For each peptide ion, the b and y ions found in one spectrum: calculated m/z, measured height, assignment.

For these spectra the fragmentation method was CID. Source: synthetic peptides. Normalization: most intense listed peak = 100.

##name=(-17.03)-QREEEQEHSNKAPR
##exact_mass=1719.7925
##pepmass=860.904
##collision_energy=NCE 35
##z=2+
Ion m/z;RelativeIntensity;annotation
268.140;5.0;b2
272.172;14.0;y2
343.209;10.0;y3
397.183;14.0;b3
471.304;3.0;y4
525.218;8.0;b8 2+
526.226;22.0;b4
533.773;3.0;y9 2+
568.734;7.0;b9 2+
585.347;12.0;y5
598.294;2.0;y10 2+
655.268;52.0;b5
672.379;30.0;y6
689.803;4.0;b11 2+
725.321;11.0;b12 2+
727.337;3.0;y12 2+
773.848;5.0;b13 2+
783.327;27.0;b6
809.438;100.0;y7
912.369;82.0;b7
938.480;22.0;y8
1049.428;27.0;b8
1066.539;40.0;y9
1136.460;6.0;b9
1195.581;23.0;y10
1250.503;14.0;b10
1324.624;11.0;y11
1378.598;16.0;b11
1449.635;18.0;b12
1453.667;12.0;y12
1546.688;7.0;b13

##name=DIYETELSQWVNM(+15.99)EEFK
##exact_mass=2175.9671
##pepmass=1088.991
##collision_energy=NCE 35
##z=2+
Ion m/z;RelativeIntensity;annotation
423.224;4.0;y3
521.224;3.0;b4
552.266;12.0;y4
622.272;3.0;b5
699.302;14.0;y5
751.314;13.0;b6
813.345;100.0;y6
828.882;4.0;y13 2+
864.399;33.0;b7
893.404;4.0;y14 2+
912.413;42.0;y7
951.431;24.0;b8
974.935;8.0;y15 2+
1031.477;3.0;y16 2+
1079.489;4.0;b9
1098.492;41.0;y8
1226.551;28.0;y9
1265.568;36.0;b10
1313.583;56.0;y10
1364.637;54.0;b11
1426.667;19.0;y11
1478.680;5.0;b12
1555.710;8.0;y12
1625.715;12.0;b13
1656.757;5.0;y13
1754.758;7.0;b14
1785.800;1.0;y14
1883.800;11.0;b15

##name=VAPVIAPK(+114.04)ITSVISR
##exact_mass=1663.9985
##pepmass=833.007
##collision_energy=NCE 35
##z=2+
Ion m/z;RelativeIntensity;annotation
262.151;1.0;y2
268.166;2.0;b3
367.234;5.0;b4
375.235;4.0;y3
388.237;1.0;y7 2+
474.303;2.0;y4
480.318;13.0;b5
502.319;1.0;b9 2+
509.306;1.0;y8 2+
551.355;19.0;b6
552.842;4.0;b10 2+
557.833;20.0;y9 2+
561.336;4.0;y5
593.351;8.0;y10 2+
596.358;2.0;b11 2+
645.893;11.0;b12 2+
648.408;5.0;b7
649.893;11.0;y11 2+
662.383;8.0;y6
699.427;3.0;y12 2+
702.435;10.0;b13 2+
745.951;2.0;b14 2+
747.954;100.0;y13 2+
775.467;21.0;y7
783.472;6.0;y14 2+
890.546;2.0;b8
1003.630;5.0;b9
1017.605;3.0;y8
1104.678;2.0;b10
1114.658;68.0;y9
1185.695;44.0;y10
1191.710;2.0;b11
1290.778;2.0;b12
1298.779;11.0;y11
1403.862;3.0;b13
1490.894;3.0;b14

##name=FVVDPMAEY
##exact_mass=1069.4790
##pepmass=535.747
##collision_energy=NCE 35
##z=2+
Ion m/z;RelativeIntensity;annotation
182.081;75.0;y1
247.144;6.0;b2
311.124;7.0;y2
346.213;5.0;b3
382.161;5.0;y3
461.239;12.0;b4
513.201;13.0;y4
610.254;13.0;y5
689.333;8.0;b6
725.281;12.0;y6
760.370;20.0;b7
824.349;3.0;y7
889.412;100.0;b8

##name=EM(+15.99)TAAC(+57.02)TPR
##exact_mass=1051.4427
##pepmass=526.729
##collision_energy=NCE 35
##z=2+
Ion m/z;RelativeIntensity;annotation
175.119;3.3;y1
272.172;56.7;y2
277.085;7.8;b2
302.647;3.3;y5 2+
338.166;1.1;y6 2+
373.219;87.8;y3
378.133;4.4;b3
388.690;14.4;y7 2+
449.170;37.8;b4
462.207;8.9;y8 2+
520.207;20.0;b5
533.250;42.2;y4
604.287;100.0;y5
675.324;48.9;y6
680.238;8.9;b6
776.372;35.5;y7
781.286;4.4;b7
878.338;1.1;b8
923.407;1.1;y8

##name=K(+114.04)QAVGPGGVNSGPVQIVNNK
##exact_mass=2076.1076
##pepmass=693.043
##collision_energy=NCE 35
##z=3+
Ion m/z;RelativeIntensity;annotation
261.156;10.0;y2
271.158;2.0;b4 2+
294.179;1.0;y5 2+
299.669;4.0;b5 2+
358.208;16.0;y6 2+
371.204;18.0;b2
375.199;55.0;y3
405.217;9.0;b8 2+
407.743;3.0;y7 2+
442.241;19.0;b3
454.751;24.0;b9 2+
456.269;53.0;y8 2+
474.267;43.0;y4
484.780;37.0;y9 2+
511.773;26.0;b10 2+
528.296;43.0;y10 2+
541.309;64.0;b4
555.289;46.0;b11 2+
583.799;44.0;b12 2+
585.317;67.0;y11 2+
587.351;38.0;y5
598.331;27.0;b5
632.326;11.0;b13 2+
634.852;24.0;y12 2+
663.362;22.0;y13 2+
681.860;100.0;b14 2+
715.410;37.0;y6
740.399;25.0;y15 2+
745.889;24.0;b15 2+
752.405;13.0;b7
768.910;76.0;y16 2+
802.431;49.0;b16 2+
809.426;37.0;b8
814.478;8.0;y7
818.444;20.0;y17 2+
851.965;46.0;b17 2+
853.963;20.0;y18 2+
908.495;65.0;b9
911.531;79.0;y8
917.992;19.0;y19 2+
966.008;16.0;b19 2+
968.552;41.0;y9
1022.538;19.0;b10
1055.584;31.0;y10
1109.570;11.0;b11
1166.591;14.0;b12
1169.627;20.0;y11
1362.712;1.0;b14